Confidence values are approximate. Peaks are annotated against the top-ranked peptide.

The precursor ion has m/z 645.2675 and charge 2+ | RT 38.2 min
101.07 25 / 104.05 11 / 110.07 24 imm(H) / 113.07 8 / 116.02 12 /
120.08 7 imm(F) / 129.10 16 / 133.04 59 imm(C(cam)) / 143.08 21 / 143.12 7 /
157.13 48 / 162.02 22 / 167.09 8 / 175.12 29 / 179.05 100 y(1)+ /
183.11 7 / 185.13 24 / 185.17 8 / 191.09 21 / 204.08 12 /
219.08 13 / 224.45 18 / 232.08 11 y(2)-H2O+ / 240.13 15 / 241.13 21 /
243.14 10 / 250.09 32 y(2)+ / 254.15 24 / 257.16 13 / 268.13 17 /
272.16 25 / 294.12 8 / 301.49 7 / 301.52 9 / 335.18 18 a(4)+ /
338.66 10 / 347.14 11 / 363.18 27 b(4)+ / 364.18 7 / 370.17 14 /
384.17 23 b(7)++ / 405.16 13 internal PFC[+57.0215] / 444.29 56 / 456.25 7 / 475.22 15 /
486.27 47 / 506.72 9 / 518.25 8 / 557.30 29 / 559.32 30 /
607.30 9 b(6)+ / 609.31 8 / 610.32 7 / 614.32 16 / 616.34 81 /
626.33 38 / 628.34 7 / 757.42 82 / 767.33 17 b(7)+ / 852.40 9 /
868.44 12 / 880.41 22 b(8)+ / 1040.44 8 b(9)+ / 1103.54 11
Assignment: PAGHPFC[+57.0215]LC[+57.0215]AC[+57.0215] (confidence 99%)
Modifications: carbamidomethylation on C7, carbamidomethylation on C9 and carbamidomethylation on C11
Precursor mass error: +4.1 ppm
Matched intensity: 28%
Backbone bonds with an ion: 6 of 10
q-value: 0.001
Protein: VOC family protein (OGH68_13965, A0ABY6I6L4)
Organism: Streptomyces peucetius
Residues whose order the peaks leave open: P1-H4, P5-F6

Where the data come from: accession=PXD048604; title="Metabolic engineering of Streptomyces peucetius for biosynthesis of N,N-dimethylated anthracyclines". Species: Streptomyces peucetius subsp. caesius. Biomass lysed in SDS buffer, chloroform-methanol precipitation, RapiGest, DTT/iodoacetamide, trypsin digestion, StageTip C18 desalting; nanoLC (HSS T3 C18) on Q Exactive HF, positive DDA, MaxQuant LFQ. The peptides come from proteins digested with trypsin. For these measurements the instrument was Q Exactive HF and fragmentation was done by HCD.